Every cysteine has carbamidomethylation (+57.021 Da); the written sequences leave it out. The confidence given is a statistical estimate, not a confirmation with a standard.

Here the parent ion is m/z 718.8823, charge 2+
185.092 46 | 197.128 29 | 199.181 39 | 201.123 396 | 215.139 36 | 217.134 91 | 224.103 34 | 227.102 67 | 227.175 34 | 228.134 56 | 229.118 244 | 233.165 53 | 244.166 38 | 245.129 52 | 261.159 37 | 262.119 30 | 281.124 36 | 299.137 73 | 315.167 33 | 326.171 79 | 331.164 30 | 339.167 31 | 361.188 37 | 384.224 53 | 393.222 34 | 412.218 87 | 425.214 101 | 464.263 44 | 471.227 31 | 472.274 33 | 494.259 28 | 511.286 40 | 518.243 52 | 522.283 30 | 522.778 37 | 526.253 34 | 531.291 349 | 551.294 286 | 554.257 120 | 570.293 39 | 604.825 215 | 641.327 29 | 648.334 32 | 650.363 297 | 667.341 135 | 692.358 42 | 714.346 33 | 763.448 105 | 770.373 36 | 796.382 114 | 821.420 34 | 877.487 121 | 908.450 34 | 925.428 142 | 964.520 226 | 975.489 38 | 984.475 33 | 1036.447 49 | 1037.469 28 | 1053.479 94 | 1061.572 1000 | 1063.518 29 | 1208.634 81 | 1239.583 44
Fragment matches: [(393.222, "y3 +AFR"), (464.263, "y4 +A"), (551.294, "y5 +S"), (650.363, "y6 +V"), (763.448, "y7 +L"), (877.487, "y8 +N"), (964.520, "y9 +S"), (1061.572, "y10 +P"), (531.291, "y10++"), (1208.634, "y11 +F"), (604.825, "y11++"), (229.118, "b2 +N[Deamidated]I"), (522.283, "y10-H2O++"), (522.778, "y10-NH3++"), (770.373, "b7-NH3"), (201.123, "a2"), (185.092, "int PS"), (217.134, "int FP-CO"), (228.134, "int NL"), (233.165, "int IF-CO"), (245.129, "int FP"), (261.159, "int IF"), (281.124, "int PSN-H2O"), (299.137, "int PSN"), (315.167, "int SNL"), (412.218, "int PSNL"), (511.286, "int PSNLV")]
Peptide call: N[Deamidated]IFPSNLVSAAFR
Probability correct: 0.99
Lower-ranked matches: -
PTMs: deamidation on N1
Intensity explained: 69%
Source protein: Neutral amino acid transporter B(0) (SLC1A5, Q15758)
Position in protein: 190-202
Precursor neutral mass: 1435.750 Da

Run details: Species of origin: Homo sapiens. Sample conditions: run type: fraction series; material: cell lysate tryptic digest; method: 2D SCX-RP UHPLC-MS/MS, long gradients; fraction: SCX 20 mM salt step. Peptides were produced with trypsin as the protease. MS2 fragmentation method: HCD.